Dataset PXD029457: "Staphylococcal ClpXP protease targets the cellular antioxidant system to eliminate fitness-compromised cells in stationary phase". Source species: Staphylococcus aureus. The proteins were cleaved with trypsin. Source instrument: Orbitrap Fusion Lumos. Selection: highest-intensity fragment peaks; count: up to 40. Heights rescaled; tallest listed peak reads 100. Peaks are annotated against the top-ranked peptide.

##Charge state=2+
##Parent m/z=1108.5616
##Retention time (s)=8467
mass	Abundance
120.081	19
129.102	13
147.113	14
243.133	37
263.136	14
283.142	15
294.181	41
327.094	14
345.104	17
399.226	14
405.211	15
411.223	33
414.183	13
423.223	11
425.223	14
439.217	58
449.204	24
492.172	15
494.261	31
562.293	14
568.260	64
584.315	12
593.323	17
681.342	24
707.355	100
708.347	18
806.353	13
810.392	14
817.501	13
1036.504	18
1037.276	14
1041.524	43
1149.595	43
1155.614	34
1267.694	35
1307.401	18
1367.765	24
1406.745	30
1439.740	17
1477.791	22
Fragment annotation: y1 = 147.113, y2 = 294.181, y3 = 425.223, y6 = 707.355, y9 = 1036.504, y10 = 1149.595, y13 = 1406.745, b4 = 439.217, b5 = 568.260, b6 = 681.342, b7 = 810.392, y1-18 = 129.102, a4 = 411.223, internal IE = 243.133, internal PNA = 283.142, internal PNAM = 414.183, imm. F = 120.081
Rank 1: [-17.0265]-QDVIELEGTVLDTLPNAMFK - near certain, 99%
Elemental formula: C99H158N22O33S
Share of listed intensity explained: 55%
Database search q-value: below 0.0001
Taxon: Staphylococcus aureus
Precursor neutral mass: 2215.109 Da